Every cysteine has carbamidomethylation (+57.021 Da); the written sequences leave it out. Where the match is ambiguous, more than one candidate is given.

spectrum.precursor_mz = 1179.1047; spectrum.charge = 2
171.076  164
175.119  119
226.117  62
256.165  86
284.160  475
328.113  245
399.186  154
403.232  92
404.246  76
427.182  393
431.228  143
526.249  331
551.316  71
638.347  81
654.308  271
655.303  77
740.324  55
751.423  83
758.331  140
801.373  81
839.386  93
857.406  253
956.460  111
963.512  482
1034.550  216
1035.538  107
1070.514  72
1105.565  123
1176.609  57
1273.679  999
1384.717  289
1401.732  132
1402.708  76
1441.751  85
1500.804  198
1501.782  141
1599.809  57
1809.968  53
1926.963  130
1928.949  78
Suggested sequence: [Delta:H(2)C(2)]-SGLFPDDVVQPAAAPDLSFSLGK, probability 0.85
Precursor mass error: -0.1 ppm | Matched intensity: 82% | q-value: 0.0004 | Protein: Myosin XVB (Myo15b, I7HPW8) | Location: 2477-2499 | Stretches of unproven order: S1-G2, P5-D7, P15-D16, S20-K23
Annotated peaks:
171.08: b2
226.12: internal QP
256.17: a3
284.16: b3
328.11: internal PDD
403.23: a4
404.25: y4
427.18: internal PDDV
431.23: b4
526.25: internal PDDVV
551.32: y5
638.35: y6
654.31: internal PDDVVQ
740.32: b7-H2O
751.42: y7
758.33: b7
839.39: b8-H2O
857.41: b8
956.46: b9
963.51: y9
1034.55: y10
1176.61: y12
1273.68: y13
1384.72: y14-NH3
1401.73: y14
1500.80: y15
1926.96: y19

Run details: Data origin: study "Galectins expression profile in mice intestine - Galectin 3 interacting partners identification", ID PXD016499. The biological material was derived from Mus musculus. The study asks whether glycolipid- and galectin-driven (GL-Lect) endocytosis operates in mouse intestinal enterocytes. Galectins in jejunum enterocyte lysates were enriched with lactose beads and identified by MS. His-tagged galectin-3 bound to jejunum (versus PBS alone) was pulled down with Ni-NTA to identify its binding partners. Recorded for this sample: strain: C57BL/6; material: jejunum enterocytes. Proteolysis: trypsin. Peptide fragmentation: HCD.